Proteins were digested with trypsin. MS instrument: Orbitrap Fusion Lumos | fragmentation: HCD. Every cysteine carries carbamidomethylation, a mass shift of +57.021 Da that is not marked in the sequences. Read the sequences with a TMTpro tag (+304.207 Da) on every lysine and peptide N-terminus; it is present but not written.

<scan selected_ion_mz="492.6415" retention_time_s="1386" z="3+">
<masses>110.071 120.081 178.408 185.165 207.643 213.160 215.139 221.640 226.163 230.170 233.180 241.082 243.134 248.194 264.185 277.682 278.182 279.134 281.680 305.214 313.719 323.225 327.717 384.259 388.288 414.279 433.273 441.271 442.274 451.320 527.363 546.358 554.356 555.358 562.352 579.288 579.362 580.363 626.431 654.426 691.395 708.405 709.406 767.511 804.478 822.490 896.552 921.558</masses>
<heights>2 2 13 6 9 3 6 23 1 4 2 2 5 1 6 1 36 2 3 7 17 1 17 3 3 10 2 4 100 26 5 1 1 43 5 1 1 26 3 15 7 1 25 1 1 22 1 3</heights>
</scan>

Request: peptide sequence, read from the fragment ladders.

Precursor m/z = 492.6415, charge = 3+, neutral mass = 1474.903 Da.

Start at 19.018 (water plus a proton) and follow the y series from the C-terminus:
y1 451.320: +432.302 = K(+304.21)
y2 580.363: +129.043 = E
y3 709.406: +129.043 = E
y4 822.490: +113.084 = L/I
y5 921.558: +99.068 = V
Delta (MH+ - last y): 554.35 = a gap that may be H + L/I, after taking off the terminal +304.21 (this step gives no order)

The b ladder begins at 1.007 (a proton) and is read from the N-terminus:
b1 442.274: +441.267 = H with the terminal +304.21
b2 555.358: +113.084 = L/I
b3 654.426: +99.068 = V
b4 767.511: +113.085 = L/I
b5 896.552: +129.041 = E
Taking water and the last b ion from MH+ leaves 561.35 = a gap that may be E + K(+304.21) (this step gives no order)

The match is HLVLEEK (calculated mass 1474.900 Da). Note that the steps do not separate L from I.

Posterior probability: 99%
Explained peaks:
- 110.071: immonium H
- 185.165: internal LV-CO
- 213.160: internal LV
- 215.139: internal LE-CO
- 221.640: b1²⁺
- 226.163: y1²⁺
- 243.134: internal LE
- 278.182: b2²⁺
- 281.680: y2-H2O²⁺
- 305.214: cleaved tag
- 327.717: b3²⁺
- 384.259: b4²⁺
- 414.279: a1
- 442.274: b1
- 451.320: y1
- 527.363: a2
- 555.358: b2
- 562.352: y2-H2O
- 580.363: y2
- 626.431: a3
- 654.426: b3
- 691.395: y3-H2O
- 709.406: y3
- 767.511: b4
- 804.478: y4-H2O
- 822.490: y4
- 896.552: b5
- 921.558: y5